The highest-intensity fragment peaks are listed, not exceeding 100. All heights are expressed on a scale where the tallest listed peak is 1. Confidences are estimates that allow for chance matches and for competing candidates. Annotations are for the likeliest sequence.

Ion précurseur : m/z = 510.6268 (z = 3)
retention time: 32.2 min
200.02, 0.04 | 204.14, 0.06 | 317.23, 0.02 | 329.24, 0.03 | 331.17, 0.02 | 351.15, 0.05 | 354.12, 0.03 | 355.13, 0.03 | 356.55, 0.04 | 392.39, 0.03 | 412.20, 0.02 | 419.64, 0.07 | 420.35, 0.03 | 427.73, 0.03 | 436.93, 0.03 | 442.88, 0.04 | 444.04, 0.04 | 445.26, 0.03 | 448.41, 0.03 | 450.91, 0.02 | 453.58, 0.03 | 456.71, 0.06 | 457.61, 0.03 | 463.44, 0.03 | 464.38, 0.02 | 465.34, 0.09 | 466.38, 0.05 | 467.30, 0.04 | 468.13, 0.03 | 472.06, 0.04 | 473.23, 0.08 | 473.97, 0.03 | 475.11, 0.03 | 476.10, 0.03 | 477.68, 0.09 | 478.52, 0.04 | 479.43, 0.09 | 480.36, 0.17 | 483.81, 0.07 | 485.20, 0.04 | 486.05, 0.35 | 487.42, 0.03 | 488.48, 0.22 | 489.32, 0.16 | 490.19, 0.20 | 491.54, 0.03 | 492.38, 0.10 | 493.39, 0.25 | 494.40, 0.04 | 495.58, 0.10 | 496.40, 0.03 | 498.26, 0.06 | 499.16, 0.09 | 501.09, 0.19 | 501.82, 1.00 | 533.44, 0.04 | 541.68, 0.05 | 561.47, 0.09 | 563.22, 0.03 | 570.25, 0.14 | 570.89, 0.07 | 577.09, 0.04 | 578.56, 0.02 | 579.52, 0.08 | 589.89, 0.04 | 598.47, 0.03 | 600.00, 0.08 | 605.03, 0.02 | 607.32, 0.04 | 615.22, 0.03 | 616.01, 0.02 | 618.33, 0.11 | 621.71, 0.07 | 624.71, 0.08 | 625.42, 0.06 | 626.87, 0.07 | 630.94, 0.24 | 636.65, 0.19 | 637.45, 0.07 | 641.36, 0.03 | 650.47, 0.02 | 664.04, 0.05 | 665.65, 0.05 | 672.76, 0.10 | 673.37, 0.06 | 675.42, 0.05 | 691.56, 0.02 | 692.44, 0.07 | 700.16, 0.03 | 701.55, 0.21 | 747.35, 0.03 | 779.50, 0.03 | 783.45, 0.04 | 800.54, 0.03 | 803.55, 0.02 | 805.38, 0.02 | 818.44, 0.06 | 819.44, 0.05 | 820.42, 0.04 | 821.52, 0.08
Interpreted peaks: 501.82 = y10^2+, 561.47 = y5, 570.25 = b11-18^2+, 618.33 = y6, 641.36 = b5, 672.76 = y13^2+, 747.35 = y7, 783.45 = b7, 818.44 = y8
Rank 1: (cam)-KADRIAAEGSTLIK 40%; KAD(cam)RIAAEGSTLIK 10%
The doubt is over which residue is modified.

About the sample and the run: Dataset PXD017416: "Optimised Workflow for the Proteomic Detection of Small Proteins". The sample was obtained from Bacillus subtilis subsp. subtilis str. 168. Conditions of this sample: strain: 168 trp+; material: cells; extract: Lys-C digest; method: LTQ Orbitrap Elite, CID. Peptide fragmentation: CID. Fragment masses are of low resolution, good to about 0.5 m/z.